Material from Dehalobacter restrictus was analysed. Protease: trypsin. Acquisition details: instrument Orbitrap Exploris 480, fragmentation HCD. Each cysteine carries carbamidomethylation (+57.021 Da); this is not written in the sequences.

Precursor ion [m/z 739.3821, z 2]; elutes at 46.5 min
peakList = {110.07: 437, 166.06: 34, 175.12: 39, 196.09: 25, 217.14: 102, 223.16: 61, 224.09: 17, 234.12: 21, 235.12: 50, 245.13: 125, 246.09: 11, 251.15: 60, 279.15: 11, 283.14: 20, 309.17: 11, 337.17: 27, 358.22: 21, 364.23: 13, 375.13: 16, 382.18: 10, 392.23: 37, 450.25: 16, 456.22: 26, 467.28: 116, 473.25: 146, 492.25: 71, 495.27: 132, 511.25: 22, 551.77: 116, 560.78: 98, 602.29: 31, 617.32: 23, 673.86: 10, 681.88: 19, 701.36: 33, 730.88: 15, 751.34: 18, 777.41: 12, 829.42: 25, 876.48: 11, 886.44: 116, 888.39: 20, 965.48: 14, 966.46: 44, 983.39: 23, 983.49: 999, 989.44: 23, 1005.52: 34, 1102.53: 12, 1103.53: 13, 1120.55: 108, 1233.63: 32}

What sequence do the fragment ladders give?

Precursor m/z = 739.3821, charge = 2+, neutral mass = 1476.750 Da.

Here is the y series, read from the C-terminus and starting from water plus a proton (19.018):
y1 175.12: +156.10 = R
y ion 473.25: +298.13 = residues not identified by this step
y ion 602.29: +129.04 = E
y ion 701.36: +99.07 = V
y ion 829.42: +128.06 = Q
y ion 886.44: +57.02 = G
y ion 983.49: +97.05 = P
y ion 1120.55: +137.06 = H
y ion 1233.63: +113.08 = L/I
The last y ion falls 244.13 short of MH+, which corresponds to a mass that would fit F + P, or L/I + M

Beginning at a proton (1.007), read the b ions from the N-terminus:
b2 245.13: +244.12 = a mass that would fit F + P, or L/I + M
b3 358.22: +113.09 = L/I
b4 495.27: +137.05 = H
b ion 777.41: +282.14 = residues not identified by this step
b ion 876.48: +99.07 = V
b ion 1005.52: +129.04 = E

Result: [244.12 Da]LHPGQVE[298.13 Da]R, incomplete where a mass is shown. I and L are not distinguished.

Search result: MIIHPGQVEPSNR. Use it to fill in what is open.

244.12 Da is MI, whose residues add up to 244.125.
298.13 Da is PSN, whose residues add up to 298.128.
Peptide mass: 1476.751 Da (calculated).

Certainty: 99%
Assignments:
y1: 175.12
y4: 473.25
y5: 602.29
y6: 701.36
y7: 829.42
y8: 886.44
y9: 983.49
y9++: 492.25
y10: 1120.55
y10++: 560.78
y11: 1233.63
y11++: 617.32
y12++: 673.86
b2: 245.13
b3: 358.22
b4: 495.27
b7: 777.41
b8: 876.48
b9: 1005.52
y4-NH3: 456.22
y9-H2O: 965.48
y9-NH3: 966.46
y10-H2O: 1102.53
y10-NH3: 1103.53
y10-H2O++: 551.77
a2: 217.14
a4: 467.28
internal IH-CO: 223.16
internal HP: 235.12
internal IH: 251.15
internal PGQ: 283.14
internal IIH: 364.23
internal PGQVE: 511.25
imm(H): 110.07